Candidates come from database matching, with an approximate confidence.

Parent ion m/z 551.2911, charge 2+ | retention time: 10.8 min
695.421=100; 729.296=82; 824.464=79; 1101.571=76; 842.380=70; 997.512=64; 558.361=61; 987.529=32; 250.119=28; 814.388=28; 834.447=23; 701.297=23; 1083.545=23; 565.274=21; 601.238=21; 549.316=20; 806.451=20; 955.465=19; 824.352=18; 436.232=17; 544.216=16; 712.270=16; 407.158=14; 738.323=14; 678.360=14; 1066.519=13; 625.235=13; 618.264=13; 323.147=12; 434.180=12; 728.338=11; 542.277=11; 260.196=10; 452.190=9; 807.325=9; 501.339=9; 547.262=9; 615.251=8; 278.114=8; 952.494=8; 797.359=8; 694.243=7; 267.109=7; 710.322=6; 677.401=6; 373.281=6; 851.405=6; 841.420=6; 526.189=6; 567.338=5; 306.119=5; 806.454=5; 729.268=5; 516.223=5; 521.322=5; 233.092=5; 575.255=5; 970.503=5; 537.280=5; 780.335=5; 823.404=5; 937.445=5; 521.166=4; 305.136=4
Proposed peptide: NYEHGQLIK (0.99)
Elemental formula: C49H76N14O15 | Calculated monoisotopic mass: 1100.5615 Da | Intensity explained: 65% | Bonds covered: 8 of 8 | Order not fixed by the main ion series: none
Marked peaks:
695.421=100 "y6"; 729.296=82 "b6"; 824.464=79 "y7"; 1101.571=76 "precursor"; 842.380=70 "b7"; 997.512=64 "?"; 558.361=61 "y5"; 987.529=32 "y8"; 250.119=28 "a2"; 814.388=28 "a7"; 834.447=23 "?"; 701.297=23 "a6"; 1083.545=23 "?"; 565.274=21 "?"; 601.238=21 "b5"; 549.316=20 "?"; 806.451=20 "y7-H2O"; 955.465=19 "b8"; 824.352=18 "?"; 436.232=17 "internal HGQL"; 544.216=16 "b4"; 712.270=16 "b6-NH3"; 407.158=14 "b3"; 738.323=14 "?"; 678.360=14 "?"; 1066.519=13 "?"; 625.235=13 "?"; 618.264=13 "?"; 323.147=12 "internal HGQ"; 434.180=12 "?"; 728.338=11 "?"; 542.277=11 "?"; 260.196=10 "y2"; 452.190=9 "internal EHGQ"; 807.325=9 "?"; 501.339=9 "y4"; 547.262=9 "?"; 615.251=8 "?"; 278.114=8 "b2"; 952.494=8 "?"; 797.359=8 "?"; 694.243=7 "?"; 267.109=7 "internal EH"; 710.322=6 "?"; 677.401=6 "?"; 373.281=6 "y3"; 851.405=6 "?"; 841.420=6 "?"; 526.189=6 "?"; 567.338=5 "?"; 306.119=5 "?"; 806.454=5 "?"; 729.268=5 "?"; 516.223=5 "a4"; 521.322=5 "?"; 233.092=5 "?"; 575.255=5 "?"; 970.503=5 "y8-NH3"; 537.280=5 "?"; 780.335=5 "?"; 823.404=5 "?"; 937.445=5 "?"; 521.166=4 "?"; 305.136=4 "?"

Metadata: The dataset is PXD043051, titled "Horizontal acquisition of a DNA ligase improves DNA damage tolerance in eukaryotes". The sample derives from Adineta vaga. Recorded for this sample: material: whole animal soluble protein extract. The protein sample was treated with trypsin for digestion. Spectra from timsTOF Pro.